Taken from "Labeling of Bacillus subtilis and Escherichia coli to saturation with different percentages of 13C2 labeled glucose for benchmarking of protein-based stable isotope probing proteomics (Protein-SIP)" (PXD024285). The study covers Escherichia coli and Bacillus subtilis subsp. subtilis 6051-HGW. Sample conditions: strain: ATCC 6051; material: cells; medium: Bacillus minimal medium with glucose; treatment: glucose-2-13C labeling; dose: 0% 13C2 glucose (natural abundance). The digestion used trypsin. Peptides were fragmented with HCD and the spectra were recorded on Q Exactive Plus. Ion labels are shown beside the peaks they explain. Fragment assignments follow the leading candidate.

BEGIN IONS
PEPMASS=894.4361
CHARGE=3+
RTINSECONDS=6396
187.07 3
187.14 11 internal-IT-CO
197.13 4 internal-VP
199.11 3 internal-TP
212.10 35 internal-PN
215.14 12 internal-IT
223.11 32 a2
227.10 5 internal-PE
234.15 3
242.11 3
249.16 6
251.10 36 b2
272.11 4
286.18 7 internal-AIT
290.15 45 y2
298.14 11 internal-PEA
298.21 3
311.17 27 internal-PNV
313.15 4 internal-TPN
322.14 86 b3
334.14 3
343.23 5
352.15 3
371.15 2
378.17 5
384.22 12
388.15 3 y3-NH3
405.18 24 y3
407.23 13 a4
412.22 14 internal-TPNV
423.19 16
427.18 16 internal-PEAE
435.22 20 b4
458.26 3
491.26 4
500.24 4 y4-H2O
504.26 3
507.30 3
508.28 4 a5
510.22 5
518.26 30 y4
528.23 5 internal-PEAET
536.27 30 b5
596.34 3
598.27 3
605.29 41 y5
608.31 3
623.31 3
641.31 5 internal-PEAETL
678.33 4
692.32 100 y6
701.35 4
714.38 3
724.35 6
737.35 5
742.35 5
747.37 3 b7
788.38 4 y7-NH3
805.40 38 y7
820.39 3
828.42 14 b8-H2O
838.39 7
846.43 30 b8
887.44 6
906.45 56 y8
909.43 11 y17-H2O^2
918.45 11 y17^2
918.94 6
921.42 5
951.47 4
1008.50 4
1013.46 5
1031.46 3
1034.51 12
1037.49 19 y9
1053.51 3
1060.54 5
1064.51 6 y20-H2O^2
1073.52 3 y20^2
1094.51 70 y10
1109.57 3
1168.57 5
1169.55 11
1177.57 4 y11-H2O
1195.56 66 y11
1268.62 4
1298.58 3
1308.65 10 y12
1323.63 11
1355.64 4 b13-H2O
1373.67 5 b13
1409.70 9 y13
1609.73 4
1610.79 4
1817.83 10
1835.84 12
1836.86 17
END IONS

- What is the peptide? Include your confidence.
  SYAITPNVPEAETLTGMTISSLDDR, very strong, 99%

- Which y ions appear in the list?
  y2, y3, y4, y5, y6, y7, y8, y9, y10, y11, y12, y13, y17 and y20.

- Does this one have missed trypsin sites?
  None.

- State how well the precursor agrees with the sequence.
  Since the calculated m/z is 894.4373, the error works out to -1.4 ppm.

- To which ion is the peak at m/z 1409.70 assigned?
  The peak at m/z 1409.70 is y13: the last 13 residues (TLTGMTISSLDDR), charge 1+.